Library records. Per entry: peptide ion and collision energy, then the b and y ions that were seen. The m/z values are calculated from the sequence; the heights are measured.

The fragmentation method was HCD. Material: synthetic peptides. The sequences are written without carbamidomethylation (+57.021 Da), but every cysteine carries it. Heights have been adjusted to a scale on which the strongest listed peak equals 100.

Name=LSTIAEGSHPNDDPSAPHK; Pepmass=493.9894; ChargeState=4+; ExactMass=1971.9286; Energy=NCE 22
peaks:
147.11 = 3 "y1", 191.12 = 1 "y3^2+", 201.12 = 45 "b2", 226.63 = 1 "y4^2+", 270.15 = 1 "y5^2+"
302.17 = 9 "b3", 318.68 = 83 "y6^2+", 359.84 = 1 "y10^3+", 376.19 = 4 "y7^2+", 381.22 = 11 "y3"
405.52 = 1 "y11^3+", 415.26 = 5 "b4", 434.53 = 1 "y12^3+", 448.73 = 1 "b9^2+", 452.26 = 5 "y4"
453.54 = 7 "y13^3+", 486.29 = 2 "b5", 496.56 = 11 "y14^3+", 520.23 = 87 "y15^3+", 539.25 = 6 "y10^2+"
557.93 = 47 "y16^3+", 591.61 = 45 "y17^3+", 607.78 = 2 "y11^2+", 609.61 = 4 "b18^3+", 611.79 = 2 "b12^2+"
620.62 = 22 "y18^3+", 636.35 = 12 "y6", 651.30 = 9 "y12^2+", 669.30 = 10 "b13^2+", 679.81 = 25 "y13^2+"
744.33 = 26 "y14^2+", 751.37 = 1 "y7", 779.85 = 100 "y15^2+", 836.39 = 12 "y16^2+", 1077.50 = 1 "y10"

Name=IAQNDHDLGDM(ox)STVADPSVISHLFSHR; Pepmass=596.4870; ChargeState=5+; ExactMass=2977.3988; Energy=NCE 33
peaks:
175.12 = 12 "y1", 185.13 = 17 "b2", 312.18 = 3 "y2", 313.19 = 4 "b3", 398.71 = 3 "y6^2+"
399.21 = 10 "y3", 427.23 = 20 "b4", 427.24 = 20 "y11^3+", 442.23 = 9 "y7^2+", 498.77 = 10 "y8^2+"
540.24 = 28 "b10^2+", 546.28 = 22 "y4", 548.31 = 16 "y9^2+", 591.82 = 19 "y10^2+", 613.76 = 19 "b11^2+"
640.35 = 100 "y11^2+", 659.36 = 13 "y5", 697.86 = 23 "y12^2+", 733.38 = 37 "y13^2+", 782.92 = 15 "y14^2+"
794.34 = 5 "b7", 796.42 = 16 "y6", 883.45 = 27 "y7", 907.43 = 4 "b8", 996.54 = 20 "y8"
1079.48 = 8 "b10", 1095.61 = 4 "y9", 1182.64 = 4 "y10", 1226.51 = 2 "b11", 1279.69 = 3 "y11"

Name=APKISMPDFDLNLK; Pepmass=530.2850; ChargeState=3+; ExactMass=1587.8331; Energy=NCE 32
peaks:
147.11 = 13 "y1", 169.10 = 8 "b2", 249.16 = 1 "b5^2+", 260.20 = 12 "y2", 297.19 = 8 "b3"
314.68 = 2 "b6^2+", 363.20 = 1 "b7^2+", 374.24 = 22 "y3", 410.28 = 13 "b4", 420.72 = 4 "b8^2+"
481.25 = 100 "y8^2+", 487.32 = 42 "y4", 497.31 = 34 "b5", 602.35 = 57 "y5", 628.35 = 91 "b6"
710.88 = 4 "y12^2+", 749.42 = 77 "y6", 759.41 = 5 "y13^2+", 840.43 = 17 "b8", 864.45 = 71 "y7"
961.50 = 64 "y8", 1102.52 = 1 "b10", 1179.57 = 4 "y10", 1292.66 = 2 "y11"

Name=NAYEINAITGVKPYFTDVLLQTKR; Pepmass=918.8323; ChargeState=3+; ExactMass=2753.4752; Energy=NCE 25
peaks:
175.12 = 24 "y1", 186.09 = 46 "b2", 349.15 = 53 "b3", 478.19 = 57 "b4", 532.32 = 14 "y4"
591.28 = 20 "b5", 645.40 = 8 "y5", 740.91 = 26 "y12^2+", 776.36 = 26 "b7", 804.96 = 39 "y13^2+"
883.00 = 30 "y15^2+", 889.44 = 20 "b8", 933.53 = 78 "y16^2+", 990.07 = 50 "y17^2+", 1025.59 = 30 "y18^2+"
1082.61 = 100 "y19^2+", 1139.15 = 60 "y20^2+", 1203.67 = 87 "y21^2+", 1285.20 = 41 "y22^2+", 1480.82 = 16 "y12"

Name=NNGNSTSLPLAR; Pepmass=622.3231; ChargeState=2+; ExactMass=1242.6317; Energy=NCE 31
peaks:
175.12 = 11 "y1", 229.09 = 33 "b2", 246.16 = 7 "y2", 286.11 = 11 "b3", 359.24 = 3 "y3"
400.16 = 6 "b4", 456.29 = 100 "y4", 487.19 = 3 "b5", 569.38 = 23 "y5", 656.41 = 55 "y6"
757.46 = 46 "y7", 844.49 = 52 "y8", 958.53 = 30 "y9", 1015.55 = 52 "y10"

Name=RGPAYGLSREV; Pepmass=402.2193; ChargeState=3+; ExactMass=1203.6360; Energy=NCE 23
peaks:
118.09 = 3 "y1", 156.09 = 1 "b3^2+", 214.13 = 6 "b2", 245.63 = 1 "y4^2+", 273.15 = 2 "b5^2+"
301.66 = 8 "b6^2+", 302.18 = 7 "y5^2+", 330.69 = 2 "y6^2+", 382.22 = 100 "b4", 403.23 = 6 "y3"
412.22 = 6 "y7^2+", 479.76 = 2 "b9^2+", 490.26 = 94 "y4", 544.29 = 5 "b10^2+", 545.28 = 25 "b5"
602.30 = 58 "b6", 603.35 = 29 "y5", 660.37 = 76 "y6", 715.39 = 3 "b7", 823.43 = 4 "y7"

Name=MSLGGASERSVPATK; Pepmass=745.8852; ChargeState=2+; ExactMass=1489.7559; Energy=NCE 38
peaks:
147.11 = 44 "y1", 219.08 = 50 "b2", 248.16 = 65 "y2", 319.20 = 15 "y3", 332.16 = 4 "b3"
389.19 = 3 "b4", 416.25 = 88 "y4", 488.73 = 3 "b10^2+", 517.24 = 3 "b6", 580.31 = 9 "y12^2+"
602.35 = 4 "y6", 636.85 = 12 "y13^2+", 680.36 = 12 "y14^2+", 758.45 = 9 "y7", 887.49 = 7 "y8"
889.42 = 9 "b9", 974.53 = 24 "y9", 976.45 = 29 "b10", 1045.56 = 15 "y10", 1075.52 = 42 "b11"
1102.59 = 33 "y11", 1159.61 = 100 "y12", 1243.61 = 15 "b13", 1272.69 = 29 "y13", 1344.66 = 6 "b14"
1359.72 = 19 "y14"

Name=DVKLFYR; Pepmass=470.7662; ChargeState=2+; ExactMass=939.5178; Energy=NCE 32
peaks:
175.12 = 10 "y1", 215.10 = 4 "b2", 338.18 = 6 "y2", 343.20 = 2 "b3", 363.72 = 29 "y5^2+"
413.25 = 9 "y6^2+", 456.28 = 5 "b4", 485.25 = 44 "y3", 598.33 = 100 "y4", 603.35 = 1 "b5"
726.43 = 51 "y5"

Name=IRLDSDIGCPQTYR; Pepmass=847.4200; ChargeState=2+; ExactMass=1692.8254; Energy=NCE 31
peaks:
175.12 = 28 "y1", 270.19 = 7 "b2", 498.30 = 64 "b4", 664.34 = 28 "y5", 700.36 = 100 "b6"
813.45 = 5 "b7", 870.47 = 5 "b8", 881.39 = 21 "y7", 994.48 = 98 "y8", 1030.50 = 33 "b9"
1109.50 = 15 "y9", 1196.54 = 61 "y10", 1311.56 = 13 "y11", 1424.65 = 17 "y12", 1519.72 = 6 "b13"

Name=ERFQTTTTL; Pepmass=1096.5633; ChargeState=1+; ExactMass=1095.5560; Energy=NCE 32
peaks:
286.15 = 29 "b2", 433.22 = 22 "b3", 561.28 = 19 "b4", 662.33 = 9 "b5", 763.37 = 7 "b6"
864.42 = 14 "b7", 965.47 = 28 "b8", 967.52 = 100 "y8"

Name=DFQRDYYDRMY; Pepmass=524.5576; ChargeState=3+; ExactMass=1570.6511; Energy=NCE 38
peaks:
182.08 = 33 "y1", 263.10 = 8 "b2", 274.13 = 4 "b4^2+", 313.12 = 10 "y2", 391.16 = 2 "b3"
469.22 = 56 "y3", 547.26 = 15 "b4", 584.25 = 100 "y4", 591.26 = 31 "y8^2+", 630.28 = 8 "b9^2+"
655.29 = 100 "y9^2+", 662.29 = 49 "b5", 728.82 = 11 "y10^2+", 747.31 = 76 "y5", 825.35 = 13 "b6"
910.38 = 21 "y6", 1025.40 = 14 "y7"